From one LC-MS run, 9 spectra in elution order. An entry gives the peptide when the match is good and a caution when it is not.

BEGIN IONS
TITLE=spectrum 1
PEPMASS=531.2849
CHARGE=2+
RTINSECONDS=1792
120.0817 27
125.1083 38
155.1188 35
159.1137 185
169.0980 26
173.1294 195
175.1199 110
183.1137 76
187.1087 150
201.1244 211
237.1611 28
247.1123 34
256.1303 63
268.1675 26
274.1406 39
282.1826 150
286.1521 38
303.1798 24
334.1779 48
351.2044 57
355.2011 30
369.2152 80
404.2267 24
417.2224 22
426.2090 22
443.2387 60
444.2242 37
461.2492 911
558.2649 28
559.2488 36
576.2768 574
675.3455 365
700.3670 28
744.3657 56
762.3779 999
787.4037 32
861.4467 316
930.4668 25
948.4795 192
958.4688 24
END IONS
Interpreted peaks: y1 +R = 175.12, y2 +Q = 303.18, y3 +T = 404.23, y4 +G = 461.25, y5 +D = 576.28, y6 +V = 675.35, y7 +S = 762.38, y8 +V = 861.45, y9 +S = 948.48, b2 +LS = 201.12, y2-NH3 = 286.15, y4-H2O = 443.24, y4-NH3 = 444.22, y5-H2O = 558.26, y5-NH3 = 559.25, y7-H2O = 744.37, y9-H2O = 930.47, b2-H2O = 183.11, b3-H2O = 282.18, b4-H2O = 369.22, a2 = 173.13, SV-CO internal = 159.11, SV-H2O internal = 169.10, SV internal = 187.11, SVS-H2O internal = 256.13, SVS internal = 274.14
Possible peptides:
* LSVSVDGTQR (prob. 0.99)
Precursor mass error: +3.7 ppm

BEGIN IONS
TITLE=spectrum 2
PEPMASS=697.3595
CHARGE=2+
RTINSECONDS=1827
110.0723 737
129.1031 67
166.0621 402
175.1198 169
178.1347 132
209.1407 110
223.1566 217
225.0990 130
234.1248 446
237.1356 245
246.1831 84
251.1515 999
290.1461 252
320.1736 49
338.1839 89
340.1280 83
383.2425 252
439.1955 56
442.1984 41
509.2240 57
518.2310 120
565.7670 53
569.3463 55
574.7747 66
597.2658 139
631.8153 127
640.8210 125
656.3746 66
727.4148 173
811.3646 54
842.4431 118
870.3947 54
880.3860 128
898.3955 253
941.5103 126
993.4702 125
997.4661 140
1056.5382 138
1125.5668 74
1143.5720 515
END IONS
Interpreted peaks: y2 +VK = 246.18, y3 +H = 383.24, y5 +SV = 569.35, y6 +S = 656.37, y7 +A = 727.41, y8 +D = 842.44, y9 +V = 941.51, y10 +D = 1056.54, y11 +S = 1143.57, y12++ +H = 640.82, b2 +IH = 251.15, b3 +S = 338.18, b11++ = 574.77, y1-H2O = 129.10, y11-H2O = 1125.57, y12-H2O++ = 631.82, b3-H2O = 320.17, b10-H2O = 993.47, b11-H2O++ = 565.77, a2 = 223.16, VH-CO internal = 209.14, HS internal = 225.10, VH internal = 237.14, HSD internal = 340.13, HSDV internal = 439.20, imm H = 110.07
Possible peptides:
* IHSDVDASSVHVK (prob. 0.99)
Precursor mass error: +3.4 ppm

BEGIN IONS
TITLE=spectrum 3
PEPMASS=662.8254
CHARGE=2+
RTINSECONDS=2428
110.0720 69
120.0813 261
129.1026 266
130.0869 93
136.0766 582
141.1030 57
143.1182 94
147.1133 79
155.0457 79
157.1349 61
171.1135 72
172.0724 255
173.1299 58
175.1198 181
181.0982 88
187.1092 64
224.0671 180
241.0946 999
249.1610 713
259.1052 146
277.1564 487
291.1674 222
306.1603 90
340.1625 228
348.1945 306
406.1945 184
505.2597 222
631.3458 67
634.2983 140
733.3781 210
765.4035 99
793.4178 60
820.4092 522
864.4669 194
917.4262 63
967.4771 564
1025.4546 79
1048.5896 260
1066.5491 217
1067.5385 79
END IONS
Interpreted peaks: y1 +K = 147.11, y3 +GS = 291.17, y4 +D = 406.19, y5 +V = 505.26, y7 +VE = 733.38, y8 +S = 820.41, y9 +F = 967.48, y10 +V = 1066.55, b2 +NG = 172.07, b3 +S = 259.11, y1-H2O = 129.10, y1-NH3 = 130.09, b2-NH3 = 155.05, b3-H2O = 241.09, b4-H2O = 340.16, SV internal = 187.11, imm F = 120.08
Possible peptides:
* NGSVFSVEVDGSK (prob. 0.99)
Precursor mass error: +4.2 ppm

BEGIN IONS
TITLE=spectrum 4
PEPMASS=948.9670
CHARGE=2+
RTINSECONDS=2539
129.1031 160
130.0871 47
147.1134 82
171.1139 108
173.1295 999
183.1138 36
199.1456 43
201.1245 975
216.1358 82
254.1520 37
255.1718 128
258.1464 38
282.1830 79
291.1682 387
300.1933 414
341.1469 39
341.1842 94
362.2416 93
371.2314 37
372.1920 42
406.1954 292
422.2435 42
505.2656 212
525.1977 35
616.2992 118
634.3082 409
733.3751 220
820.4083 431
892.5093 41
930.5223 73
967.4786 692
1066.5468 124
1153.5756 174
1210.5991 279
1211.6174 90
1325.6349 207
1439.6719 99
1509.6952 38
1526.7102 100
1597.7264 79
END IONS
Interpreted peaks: y1 +K = 147.11, y3 +GS = 291.17, y4 +D = 406.20, y5 +V = 505.27, y6 +E = 634.31, y7 +V = 733.38, y8 +S = 820.41, y9 +F = 967.48, y10 +V = 1066.55, y11 +S = 1153.58, y12 +G = 1210.60, y13 +N(+0.98) = 1325.63, y14 +N = 1439.67, y15 +S = 1526.71, b2 +TV = 201.12, b3 +V = 300.19, b4 +A = 371.23, y1-H2O = 129.10, y1-NH3 = 130.09, y2-H2O = 216.14, y6-H2O = 616.30, b2-H2O = 183.11, b3-H2O = 282.18, a2 = 173.13, VA internal = 171.11, VV internal = 199.15, VAS internal = 258.15, VASN internal = 372.19
Possible peptides:
* TVVASNN(+0.98)GSVFSVEVDGSK (prob. 0.99)
Precursor mass error: +4.3 ppm

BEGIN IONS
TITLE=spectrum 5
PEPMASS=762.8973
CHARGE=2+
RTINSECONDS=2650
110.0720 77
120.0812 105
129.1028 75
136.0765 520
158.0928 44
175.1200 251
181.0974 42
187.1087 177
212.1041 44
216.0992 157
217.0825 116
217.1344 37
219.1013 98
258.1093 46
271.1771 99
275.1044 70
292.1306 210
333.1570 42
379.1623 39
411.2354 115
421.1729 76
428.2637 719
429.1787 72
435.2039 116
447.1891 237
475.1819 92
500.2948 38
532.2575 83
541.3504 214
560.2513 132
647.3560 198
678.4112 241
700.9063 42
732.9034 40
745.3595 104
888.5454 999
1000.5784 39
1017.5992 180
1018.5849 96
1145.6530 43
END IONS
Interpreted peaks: y1 +R = 175.12, y4 +PGV = 428.26, y5 +L = 541.35, y6 +H = 678.41, y8 +PL = 888.55, y9 +E = 1017.60, y10 +Q = 1145.65, b2 +SQ(+0.98) = 217.08, y1-NH3 = 158.09, y4-NH3 = 411.24, y9-NH3 = 1000.58, y9-H2O++ = 500.29, QE internal = 258.11, YQ internal = 292.13, Q(+0.98)YQ internal = 421.17, imm H = 110.07, imm Y = 136.08
Possible peptides:
* SQ(+0.98)YQEPLHLPGVR (prob. 0.80)
* SQYQ(+0.98)EPLHLPGVR (prob. 0.15)

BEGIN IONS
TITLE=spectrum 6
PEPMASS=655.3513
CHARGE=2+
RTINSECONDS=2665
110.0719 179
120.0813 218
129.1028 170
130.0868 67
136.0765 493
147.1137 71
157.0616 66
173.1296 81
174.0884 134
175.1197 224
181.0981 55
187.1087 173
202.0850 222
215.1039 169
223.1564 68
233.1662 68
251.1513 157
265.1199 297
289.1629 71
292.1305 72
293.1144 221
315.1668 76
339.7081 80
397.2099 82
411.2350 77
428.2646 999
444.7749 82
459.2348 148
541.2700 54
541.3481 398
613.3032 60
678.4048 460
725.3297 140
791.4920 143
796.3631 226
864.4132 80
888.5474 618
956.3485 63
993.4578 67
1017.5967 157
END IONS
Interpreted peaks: y1 +R = 175.12, y4 +PGV = 428.26, y5 +L = 541.35, y6 +H = 678.40, y6++ = 339.71, y7 +L = 791.49, y8 +P = 888.55, y8++ = 444.77, y9 +E = 1017.60, b2 +YQ(+0.98) = 293.11, y4-NH3 = 411.24, a2 = 265.12, LH-CO internal = 223.16, LH internal = 251.15, imm H = 110.07, imm Y = 136.08
Possible peptides:
* YQ(+0.98)EPLHLPGVR (prob. 0.99)
Precursor mass error: +4.1 ppm

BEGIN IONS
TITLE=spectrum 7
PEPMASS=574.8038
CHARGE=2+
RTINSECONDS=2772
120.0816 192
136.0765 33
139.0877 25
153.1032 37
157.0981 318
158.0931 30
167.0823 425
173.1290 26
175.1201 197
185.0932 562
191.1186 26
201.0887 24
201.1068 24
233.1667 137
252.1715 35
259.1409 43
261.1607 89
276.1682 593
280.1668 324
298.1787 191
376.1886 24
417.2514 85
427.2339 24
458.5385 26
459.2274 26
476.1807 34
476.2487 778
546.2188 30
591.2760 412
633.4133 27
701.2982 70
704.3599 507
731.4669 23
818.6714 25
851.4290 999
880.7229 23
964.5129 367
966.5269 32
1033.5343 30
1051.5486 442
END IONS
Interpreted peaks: y1 +R = 175.12, y2 +T = 276.17, y4 +AE = 476.25, y5 +D = 591.28, y6 +L = 704.36, y7 +F = 851.43, y8 +I = 964.51, y9 +S = 1051.55, b2 +PS = 185.09, b3 +I = 298.18, y1-NH3 = 158.09, y2-NH3 = 259.14, y9-H2O = 1033.53, b2-H2O = 167.08, b3-H2O = 280.17, b4-H2O = 427.23, a2 = 157.10, AE internal = 201.09, IF-CO internal = 233.17, IF internal = 261.16, FLD internal = 376.19, imm F = 120.08
Possible peptides:
* PSIFLDAETR (prob. 0.99)
Precursor mass error: +5.0 ppm

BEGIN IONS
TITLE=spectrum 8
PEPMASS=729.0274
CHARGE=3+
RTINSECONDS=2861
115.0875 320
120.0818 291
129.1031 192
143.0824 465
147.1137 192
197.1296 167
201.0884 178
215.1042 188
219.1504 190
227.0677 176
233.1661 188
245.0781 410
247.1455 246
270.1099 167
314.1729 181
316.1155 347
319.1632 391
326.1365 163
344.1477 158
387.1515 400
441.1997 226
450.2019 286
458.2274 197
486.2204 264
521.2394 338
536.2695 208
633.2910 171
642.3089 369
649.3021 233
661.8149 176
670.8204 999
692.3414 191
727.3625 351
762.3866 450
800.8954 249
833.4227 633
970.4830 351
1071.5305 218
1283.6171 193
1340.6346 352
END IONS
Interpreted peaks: y1 +K = 147.11, y3 +GD = 319.16, y4 +M = 450.20, y5 +A = 521.24, y6 +Q = 649.30, y7 +I = 762.39, y8 +A = 833.42, y9 +H = 970.48, y10 +T = 1071.53, y10++ = 536.27, y12 +PD = 1283.62, y12++ = 642.31, y13 +G = 1340.63, y13++ = 670.82, y14++ +I = 727.36, y15++ +F = 800.90, b2 +AA = 143.08, b4 +ED = 387.15, b5 +V = 486.22, y1-H2O = 129.10, y13-H2O++ = 661.81, a2 = 115.09, a5 = 458.23, AE internal = 201.09, DV internal = 215.10, VF-CO internal = 219.15, ED-H2O internal = 227.07, ED internal = 245.08, VF internal = 247.15, GPD internal = 270.11, DVV internal = 314.17, AED internal = 316.12, EDV-H2O internal = 326.14, EDV internal = 344.15, imm F = 120.08
Possible peptides:
* AAEDVVFIGPDTHAIQAMGDK (prob. 0.99)
Precursor mass error: +3.8 ppm

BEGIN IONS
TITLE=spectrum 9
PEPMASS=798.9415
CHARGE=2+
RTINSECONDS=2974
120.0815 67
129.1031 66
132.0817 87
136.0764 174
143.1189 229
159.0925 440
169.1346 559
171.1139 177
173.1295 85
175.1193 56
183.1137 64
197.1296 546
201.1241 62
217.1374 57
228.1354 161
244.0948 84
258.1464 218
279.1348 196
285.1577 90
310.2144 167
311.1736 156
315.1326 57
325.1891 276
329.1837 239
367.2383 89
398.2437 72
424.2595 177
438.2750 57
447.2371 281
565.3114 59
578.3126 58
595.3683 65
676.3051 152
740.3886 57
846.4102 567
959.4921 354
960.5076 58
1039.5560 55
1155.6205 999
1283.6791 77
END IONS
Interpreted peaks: y1 +R = 175.12, y5 = 447.24, y7 +ND = 676.31, y9 +GL = 846.41, y10 +I = 959.49, y12 +PV = 1155.62, y12++ = 578.31, y14 +GA = 1283.68, b2-H2O = 197.13, b5-H2O = 424.26, IG-CO internal = 143.12, IG internal = 171.11, TV-CO internal = 173.13, TV-H2O internal = 183.11, TV internal = 201.12, LN internal = 228.14, TVG internal = 258.15, GLN internal = 285.16, PVI internal = 310.21, VGAP internal = 325.19, TVGA internal = 329.18, PVIG internal = 367.24, IGLN internal = 398.24
Possible peptides:
* ITVGAPVIGLNDSGGAR (prob. 0.90)
Precursor mass error: +3.3 ppm

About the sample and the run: This sample is of Homo sapiens origin. Which fragmentation method? HCD.